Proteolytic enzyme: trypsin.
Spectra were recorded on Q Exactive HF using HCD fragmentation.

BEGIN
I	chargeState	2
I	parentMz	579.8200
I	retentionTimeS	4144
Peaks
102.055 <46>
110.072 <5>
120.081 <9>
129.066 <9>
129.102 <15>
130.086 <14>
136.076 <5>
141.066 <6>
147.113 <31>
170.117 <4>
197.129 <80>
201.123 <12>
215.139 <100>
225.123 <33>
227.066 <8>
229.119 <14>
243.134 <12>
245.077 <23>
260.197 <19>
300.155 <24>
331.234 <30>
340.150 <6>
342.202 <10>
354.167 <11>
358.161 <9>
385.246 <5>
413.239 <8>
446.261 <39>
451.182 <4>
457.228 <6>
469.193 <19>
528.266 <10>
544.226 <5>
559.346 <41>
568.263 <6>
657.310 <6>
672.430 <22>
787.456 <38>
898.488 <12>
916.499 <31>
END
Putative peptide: ELEDLLDALK
Confidence: almost certain, 99%
Alternatives: n/a
PTMs: none
Monoisotopic mass: 1157.6180 Da
Precursor error: +6.4 ppm
Matched intensity: 80%
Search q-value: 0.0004
Neutral mass: 1157.625 Da
Residues the ladder does not order: E1-L2
Peak assignments:
a2 215.139
a1 102.055
y5 559.346
y4 446.261
y7 787.456
b2-H2O 225.123
y1 147.113
y8 916.499
y3 331.234
int(LDA) 300.155
int(ED) 245.077
y6 672.430
y2 260.197
b4-H2O 469.193
y1-H2O 129.102
int(DL) 229.119
y1-NH3 130.086
y8-H2O 898.488
b2 243.134
int(DL-CO) 201.123
b3-H2O 354.167
int(DLL) 342.202
int(LED) 358.161
int(LLDA) 413.239
int(ED-H2O) 227.066
int(LED-H2O) 340.150
int(DLLD) 457.228